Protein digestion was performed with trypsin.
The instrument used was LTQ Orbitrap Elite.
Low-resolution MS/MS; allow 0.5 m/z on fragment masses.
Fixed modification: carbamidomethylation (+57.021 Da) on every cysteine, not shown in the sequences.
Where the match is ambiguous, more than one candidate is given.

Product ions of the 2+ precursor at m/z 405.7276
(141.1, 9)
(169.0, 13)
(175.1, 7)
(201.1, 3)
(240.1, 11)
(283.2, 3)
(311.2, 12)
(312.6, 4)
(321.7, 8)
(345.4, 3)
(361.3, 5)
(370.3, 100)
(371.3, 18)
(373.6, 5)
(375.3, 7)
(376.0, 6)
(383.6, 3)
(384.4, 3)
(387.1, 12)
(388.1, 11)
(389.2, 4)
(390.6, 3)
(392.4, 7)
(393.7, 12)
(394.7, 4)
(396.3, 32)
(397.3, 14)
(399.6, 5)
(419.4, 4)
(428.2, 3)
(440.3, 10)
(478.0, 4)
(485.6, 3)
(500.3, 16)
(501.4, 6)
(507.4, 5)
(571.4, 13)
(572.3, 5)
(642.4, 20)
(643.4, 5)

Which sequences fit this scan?
1. APAAEPVR (99%)

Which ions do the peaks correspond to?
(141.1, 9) a2
(169.0, 13) b2
(175.1, 7) y1
(201.1, 3) unassigned
(240.1, 11) b3
(283.2, 3) a4
(311.2, 12) b4
(312.6, 4) unassigned
(321.7, 8) y6^2
(345.4, 3) unassigned
(361.3, 5) unassigned
(370.3, 100) y7^2
(371.3, 18) y3
(373.6, 5) unassigned
(375.3, 7) unassigned
(376.0, 6) unassigned
(383.6, 3) unassigned
(384.4, 3) unassigned
(387.1, 12) unassigned
(388.1, 11) unassigned
(389.2, 4) unassigned
(390.6, 3) unassigned
(392.4, 7) unassigned
(393.7, 12) unassigned
(394.7, 4) unassigned
(396.3, 32) precursor-H2O^2
(397.3, 14) unassigned
(399.6, 5) unassigned
(419.4, 4) unassigned
(428.2, 3) unassigned
(440.3, 10) b5
(478.0, 4) unassigned
(485.6, 3) unassigned
(500.3, 16) y4
(501.4, 6) y4 iso1
(507.4, 5) unassigned
(571.4, 13) y5
(572.3, 5) y5 iso1
(642.4, 20) y6
(643.4, 5) y6 iso1

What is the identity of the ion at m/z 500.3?
The ion at m/z 500.3 is y4, corresponding to the last 4 residues (EPVR), charge 1+.

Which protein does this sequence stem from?
Rhodanese domain-containing protein (Tb04.5E12.1110, Q57ZZ1), residues 186 to 193.

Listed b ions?
b2, b3, b4 and b5.